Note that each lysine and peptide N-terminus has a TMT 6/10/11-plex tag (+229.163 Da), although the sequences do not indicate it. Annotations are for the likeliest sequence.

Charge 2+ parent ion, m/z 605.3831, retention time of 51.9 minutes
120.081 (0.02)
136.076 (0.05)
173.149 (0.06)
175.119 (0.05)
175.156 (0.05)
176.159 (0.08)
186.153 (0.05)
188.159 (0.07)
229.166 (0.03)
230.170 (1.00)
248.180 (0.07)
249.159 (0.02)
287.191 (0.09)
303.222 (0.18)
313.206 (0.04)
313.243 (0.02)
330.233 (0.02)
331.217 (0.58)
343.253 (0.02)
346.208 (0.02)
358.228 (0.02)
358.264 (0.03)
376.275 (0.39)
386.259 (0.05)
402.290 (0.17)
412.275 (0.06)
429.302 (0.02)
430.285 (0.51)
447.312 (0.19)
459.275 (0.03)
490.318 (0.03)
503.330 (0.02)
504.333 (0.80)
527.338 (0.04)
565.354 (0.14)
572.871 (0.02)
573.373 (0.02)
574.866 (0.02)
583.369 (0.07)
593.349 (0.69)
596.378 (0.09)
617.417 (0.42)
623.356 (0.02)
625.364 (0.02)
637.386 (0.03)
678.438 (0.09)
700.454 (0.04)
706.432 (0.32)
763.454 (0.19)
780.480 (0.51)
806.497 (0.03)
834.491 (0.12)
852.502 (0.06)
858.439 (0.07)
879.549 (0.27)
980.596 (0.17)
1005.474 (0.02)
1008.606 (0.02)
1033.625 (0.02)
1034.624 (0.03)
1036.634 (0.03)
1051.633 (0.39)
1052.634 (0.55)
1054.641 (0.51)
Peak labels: 230.170: cleaved tag, 504.333: y3, 593.349: b3, 331.217: b1, 430.285: b2, 780.480: y5, 617.417: y4, 376.275: y1, 706.432: b4, 879.549: y6, 447.312: y2, 763.454: b5, 303.222: a1, 402.290: a2, 565.354: a3, 834.491: b6, 678.438: a4, 596.378: prec-H2O++, 412.275: b2-H2O, 136.076: imm Y, 806.497: a6, 358.264: y1-H2O, 429.302: y2-H2O
Candidate: TVYIGAK - very high, 99%
Modifications: only the fixed ones; Chemical formula: C51[13C]8H98N10[15N]2O14; Theoretical neutral mass: 1208.7535 Da; Cleavages seen: 6 of 6; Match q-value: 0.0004; From protein: phosphoinositide 5-phosphatase (Synj, Q5U0V7); Species: Drosophila melanogaster; Observed mass: 1208.752 Da; Order taken from the database: none

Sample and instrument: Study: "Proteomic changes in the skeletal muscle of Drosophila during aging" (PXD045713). The sample was prepared from Drosophila melanogaster. The sample: run type: fraction series; strain: w1118; material: thorax (skeletal muscle), male; mixed conditions: age 1 week and 8 weeks; fraction: 5. The digesting enzyme was trypsin. Run on Orbitrap Fusion, fragmented with HCD.